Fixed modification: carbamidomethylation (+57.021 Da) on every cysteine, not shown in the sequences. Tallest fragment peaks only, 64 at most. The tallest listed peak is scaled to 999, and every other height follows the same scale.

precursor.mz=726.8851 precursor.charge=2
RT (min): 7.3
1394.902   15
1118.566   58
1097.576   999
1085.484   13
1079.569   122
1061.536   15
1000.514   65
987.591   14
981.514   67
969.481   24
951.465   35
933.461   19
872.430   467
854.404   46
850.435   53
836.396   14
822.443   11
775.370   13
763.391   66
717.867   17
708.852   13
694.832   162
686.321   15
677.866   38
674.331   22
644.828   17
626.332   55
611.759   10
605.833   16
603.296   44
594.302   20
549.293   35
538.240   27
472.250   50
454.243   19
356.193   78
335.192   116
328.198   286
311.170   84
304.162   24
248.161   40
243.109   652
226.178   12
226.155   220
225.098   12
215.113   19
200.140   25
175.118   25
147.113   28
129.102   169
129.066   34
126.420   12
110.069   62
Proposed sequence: AGNIPKPTAMHSTK
Confidence in the match: 0.99
Runners-up: nothing close
Modifications: none | Calculated monoisotopic mass: 1451.7555 Da | Error: +0.1 ppm | Explained intensity: 84% | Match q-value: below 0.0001 | Taxon: Sordaria macrospora | Residues the ladder does not order: A1-G2
Peaks accounted for: 147.11 y_1; 248.16 y_2; 335.19 y_3; 472.25 y_4; 603.30 y_5; 674.33 y_6; 775.37 y_7; 872.43 y_8; 1000.51 y_9; 1097.58 y_10; 549.29 y_10++; 605.83 y_11++; 129.07 b_2; 243.11 b_3; 356.19 b_4; 981.51 b_10; 1118.57 b_11; 129.10 y_1-H2O; 454.24 y_4-H2O; 854.40 y_8-H2O; 1079.57 y_10-H2O; 225.10 b_3-H2O; 594.30 b_12-H2O++; 644.83 b_13-H2O++; 215.11 a_3; 328.20 a_4; 226.16 PK internal; 626.33 PKPTAM internal; 110.07 imm. H

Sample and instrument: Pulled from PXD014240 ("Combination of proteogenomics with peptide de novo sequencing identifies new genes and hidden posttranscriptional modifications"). Organism: Sordaria macrospora. Recorded for this sample: strain: R19027 (wild type); genotype: wild type; genome: PRJNA391581; material: mycelium; time: 7 days; medium: BMM liquid medium; method: trypsin digestion, pH 8. The digesting enzyme was trypsin.